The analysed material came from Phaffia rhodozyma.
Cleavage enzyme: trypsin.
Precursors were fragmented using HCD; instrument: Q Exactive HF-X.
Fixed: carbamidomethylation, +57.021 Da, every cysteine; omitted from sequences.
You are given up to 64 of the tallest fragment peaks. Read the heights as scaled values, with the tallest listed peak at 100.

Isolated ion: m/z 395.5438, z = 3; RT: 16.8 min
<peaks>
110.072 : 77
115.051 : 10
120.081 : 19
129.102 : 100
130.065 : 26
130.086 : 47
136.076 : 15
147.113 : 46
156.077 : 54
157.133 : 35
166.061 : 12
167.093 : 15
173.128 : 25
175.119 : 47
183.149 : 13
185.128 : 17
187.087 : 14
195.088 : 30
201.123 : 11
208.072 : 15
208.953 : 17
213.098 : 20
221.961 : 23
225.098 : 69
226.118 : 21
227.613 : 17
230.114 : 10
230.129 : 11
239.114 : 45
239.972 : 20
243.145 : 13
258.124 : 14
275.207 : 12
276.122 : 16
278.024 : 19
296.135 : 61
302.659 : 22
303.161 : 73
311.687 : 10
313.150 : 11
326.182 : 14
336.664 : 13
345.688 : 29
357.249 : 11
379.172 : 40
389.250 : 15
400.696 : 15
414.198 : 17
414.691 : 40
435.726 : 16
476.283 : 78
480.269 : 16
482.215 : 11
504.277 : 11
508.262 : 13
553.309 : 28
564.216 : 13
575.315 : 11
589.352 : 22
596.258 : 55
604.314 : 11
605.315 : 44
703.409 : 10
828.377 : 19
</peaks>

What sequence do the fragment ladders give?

In neutral form, the 3+ precursor at m/z 395.5438 has a mass of 1183.610 Da.

y ions read from the C-terminal end; the starting point is water plus a proton (19.018):
y1 147.113: +128.095 = K
y2 275.207: +128.094 = K
y3 389.250: +114.043 = N
y4 476.283: +87.033 = S
y6 703.409: +227.126 = possibly A + R, or L/I + N, or Q + V
Spacing between the final y ion and MH+: 481.21 = a gap (residues unknown)

Take a proton (1.007) as the start and read the b series from the N-terminus:
b2 225.098: +224.091 = possibly H + S
b3 296.135: +71.037 = A
b4 482.215: +186.080 = W
b5 596.258: +114.043 = N

Joining the ladders at b 596.258 and y 476.283: 113.08 = L/I

Result: <gap 224.091>AWNLSNKK, incomplete where a mass is shown. Leu and Ile weigh the same, so both are written L.

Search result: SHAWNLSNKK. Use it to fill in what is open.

- SH: calculated 224.091, observed 224.091
The peptide's calculated mass is 1183.610 Da.

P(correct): 0.99
Assigned peaks: 147.113 (y(1)), 275.207 (y(2)), 389.250 (y(3)), 476.283 (y(4)), 703.409 (y(6)), 225.098 (b(2)), 296.135 (b(3)), 482.215 (b(4)), 596.258 (b(5)), 129.102 (y(1)-H2O), 130.086 (y(1)-NH3), 230.129 (y(4)-NH3++), 110.072 (imm(H))